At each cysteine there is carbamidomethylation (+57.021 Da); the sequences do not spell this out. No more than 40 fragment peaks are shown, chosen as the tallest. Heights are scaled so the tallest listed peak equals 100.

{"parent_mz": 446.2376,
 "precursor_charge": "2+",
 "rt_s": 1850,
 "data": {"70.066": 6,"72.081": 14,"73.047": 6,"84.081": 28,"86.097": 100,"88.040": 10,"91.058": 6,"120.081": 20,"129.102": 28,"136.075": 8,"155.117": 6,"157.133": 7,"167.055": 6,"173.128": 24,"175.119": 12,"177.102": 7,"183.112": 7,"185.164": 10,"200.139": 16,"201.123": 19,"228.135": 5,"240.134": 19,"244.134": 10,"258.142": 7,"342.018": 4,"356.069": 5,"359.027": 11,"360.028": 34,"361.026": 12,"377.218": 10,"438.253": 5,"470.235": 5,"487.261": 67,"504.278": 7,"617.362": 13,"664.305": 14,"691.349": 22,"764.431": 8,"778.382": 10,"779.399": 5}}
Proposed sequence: LSGFPSQR
Reliability: 99%
Chemical formula: C39H62N12O12
Calculated mass: 890.4610 Da
Mass error: -0.4 ppm
Intensity explained: 53%
Backbone bonds with an ion: 5 of 7
Order not fixed by the main ion series: P5-Q7
Fragment assignments: 175.12 (y1) | 487.26 (y4) | 244.13 (y4^2) | 691.35 (y6) | 778.38 (y7) | 201.12 (b2) | 258.14 (b3) | 470.24 (y4-17) | 183.11 (b2-18) | 240.13 (b3-18) | 173.13 (a2) | 70.07 (immonium P) | 86.10 (immonium L/I) | 120.08 (immonium F)

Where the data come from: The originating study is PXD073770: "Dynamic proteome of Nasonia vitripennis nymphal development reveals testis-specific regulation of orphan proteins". Source species: Nasonia vitripennis. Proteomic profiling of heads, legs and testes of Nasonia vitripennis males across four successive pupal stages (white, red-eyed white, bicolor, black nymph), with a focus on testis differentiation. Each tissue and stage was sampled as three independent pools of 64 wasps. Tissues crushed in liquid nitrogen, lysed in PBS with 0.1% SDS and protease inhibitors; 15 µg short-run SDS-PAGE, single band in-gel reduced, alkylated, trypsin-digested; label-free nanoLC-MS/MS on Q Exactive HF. Proteins were proteolysed with trypsin. Analysis was carried out on Q Exactive HF.